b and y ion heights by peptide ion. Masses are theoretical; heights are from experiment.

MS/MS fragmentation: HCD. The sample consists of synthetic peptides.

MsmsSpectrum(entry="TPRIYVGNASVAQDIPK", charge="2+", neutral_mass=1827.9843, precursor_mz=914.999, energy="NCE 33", ions={147.113: (14, "y1"), 244.166: (100, "y2"), 355.209: (2, "b3"), 357.250: (11, "y3"), 468.293: (3, "b4"), 472.277: (3, "y4"), 486.767: (5, "b9²⁺"), 521.780: (7, "y10²⁺"), 530.283: (6, "b10²⁺"), 579.817: (1, "b11²⁺"), 600.335: (2, "y5"), 615.336: (4, "b12²⁺"), 631.356: (4, "b5"), 671.372: (4, "y6"), 730.425: (7, "b6"), 736.878: (9, "b14²⁺"), 787.446: (3, "b7"), 901.489: (3, "b8"), 928.510: (2, "y9"), 972.526: (7, "b9"), 1042.553: (2, "y10"), 1059.558: (14, "b10"), 1099.574: (2, "y11"), 1158.627: (15, "b11"), 1229.664: (8, "b12"), 1357.722: (3, "b13"), 1472.749: (64, "b14"), 1585.833: (16, "b15")})

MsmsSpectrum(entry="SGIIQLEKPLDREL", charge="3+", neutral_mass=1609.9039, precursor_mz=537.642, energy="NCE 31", ions={132.102: (9, "y1"), 145.061: (7, "b2"), 258.145: (33, "b3"), 371.229: (5, "b4"), 371.708: (8, "y6²⁺"), 417.246: (7, "y3"), 435.756: (10, "y7²⁺"), 499.287: (4, "b5"), 500.277: (6, "y8²⁺"), 532.273: (5, "y4"), 556.819: (27, "y9²⁺"), 620.848: (52, "y10²⁺"), 645.357: (6, "y5"), 677.390: (100, "y11²⁺"), 733.932: (17, "y12²⁺"), 741.414: (3, "b7"), 742.409: (59, "y6"), 762.443: (22, "y13²⁺"), 870.504: (10, "y7"), 999.547: (10, "y8"), 1112.631: (8, "y9"), 1240.690: (1, "y10")})

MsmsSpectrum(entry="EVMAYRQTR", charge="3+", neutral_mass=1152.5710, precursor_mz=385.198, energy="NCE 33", ions={175.119: (17, "y1"), 229.118: (2, "b2"), 276.167: (4, "y2"), 280.667: (5, "y4²⁺"), 362.198: (29, "y5²⁺"), 397.717: (100, "y6²⁺"), 404.225: (10, "y3"), 463.237: (100, "y7²⁺"), 512.771: (6, "y8²⁺")})

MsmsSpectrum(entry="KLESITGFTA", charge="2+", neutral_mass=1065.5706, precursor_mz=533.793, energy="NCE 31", ions={191.103: (79, "y2"), 242.186: (6, "b2"), 338.171: (4, "y3"), 371.229: (12, "b3"), 458.261: (7, "b4"), 489.269: (36, "b9²⁺"), 496.240: (5, "y5"), 571.345: (18, "b5"), 672.393: (18, "b6"), 729.414: (58, "b7"), 876.483: (100, "b8"), 977.530: (12, "b9")})

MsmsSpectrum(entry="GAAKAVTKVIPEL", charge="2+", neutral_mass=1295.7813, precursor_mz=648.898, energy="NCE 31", ions={129.066: (3, "b2"), 200.103: (3, "b3"), 261.145: (3, "y2"), 328.198: (4, "b4"), 358.197: (100, "y3"), 399.235: (9, "b5"), 400.250: (2, "y7²⁺"), 413.761: (2, "b9²⁺"), 470.303: (5, "b10²⁺"), 471.281: (8, "y4"), 498.303: (9, "b6"), 518.829: (2, "b11²⁺"), 549.350: (4, "y10²⁺"), 570.350: (2, "y5"), 583.351: (6, "b12²⁺"), 599.351: (4, "b7"), 698.445: (2, "y6"), 727.446: (6, "b8"), 799.492: (5, "y7"), 826.515: (16, "b9"), 898.561: (5, "y8"), 939.599: (47, "b10"), 969.598: (7, "y9")})

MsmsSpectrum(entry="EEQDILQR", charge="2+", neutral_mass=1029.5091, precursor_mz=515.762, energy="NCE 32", ions={175.119: (29, "y1"), 259.092: (10, "b2"), 303.178: (43, "y2"), 416.262: (100, "y3"), 529.346: (42, "y4"), 644.373: (77, "y5"), 772.431: (55, "y6")})

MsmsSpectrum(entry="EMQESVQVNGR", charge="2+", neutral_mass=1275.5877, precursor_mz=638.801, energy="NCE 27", ions={175.119: (4, "y1"), 232.140: (17, "y2"), 261.090: (12, "b2"), 336.693: (2, "y6²⁺"), 346.183: (56, "y3"), 389.149: (17, "b3"), 445.252: (45, "y4"), 508.760: (25, "y9²⁺"), 518.192: (9, "b4"), 573.310: (95, "y5"), 605.224: (3, "b5"), 672.379: (44, "y6"), 759.411: (100, "y7"), 832.351: (2, "b7"), 888.453: (88, "y8"), 931.419: (2, "b8"), 1016.512: (40, "y9")})

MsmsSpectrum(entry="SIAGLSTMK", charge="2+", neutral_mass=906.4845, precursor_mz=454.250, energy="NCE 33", ions={147.113: (11, "y1"), 201.123: (37, "b2"), 272.160: (3, "b3"), 278.153: (16, "y2"), 329.182: (3, "b4"), 379.201: (15, "y3"), 466.233: (20, "y4"), 579.317: (6, "y5"), 636.339: (26, "y6"), 707.376: (100, "y7")})

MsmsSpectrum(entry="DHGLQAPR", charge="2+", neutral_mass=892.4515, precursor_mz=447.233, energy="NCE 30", ions={175.119: (7, "y1"), 253.093: (63, "b2"), 272.172: (7, "y2"), 310.115: (15, "b3"), 343.209: (8, "y3"), 389.720: (27, "y7²⁺"), 423.199: (5, "b4"), 471.267: (18, "y4"), 551.257: (2, "b5"), 584.352: (14, "y5"), 622.294: (3, "b6"), 641.373: (100, "y6")})

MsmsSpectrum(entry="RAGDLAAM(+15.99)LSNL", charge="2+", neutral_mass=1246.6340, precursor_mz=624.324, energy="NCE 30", ions={132.102: (4, "y1"), 246.145: (33, "y2"), 292.661: (2, "b6²⁺"), 328.180: (21, "b7²⁺"), 333.177: (12, "y3"), 400.194: (15, "b4"), 401.697: (99, "b8²⁺"), 446.261: (5, "y4"), 458.239: (19, "b9²⁺"), 501.755: (20, "b10²⁺"), 513.278: (13, "b5"), 558.777: (3, "b11²⁺"), 584.315: (39, "b6"), 593.296: (2, "y5"), 655.352: (68, "b7"), 664.333: (1, "y6"), 802.388: (100, "b8"), 915.472: (33, "b9"), 1002.504: (33, "b10"), 1116.547: (8, "b11")})

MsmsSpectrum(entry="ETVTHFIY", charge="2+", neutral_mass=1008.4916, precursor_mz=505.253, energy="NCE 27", ions={182.081: (100, "y1"), 231.098: (5, "b2"), 295.165: (39, "y2"), 358.174: (3, "b6²⁺"), 568.273: (6, "b5"), 579.293: (5, "y4"), 680.340: (12, "y5"), 715.341: (25, "b6"), 779.409: (13, "y6"), 828.425: (20, "b7")})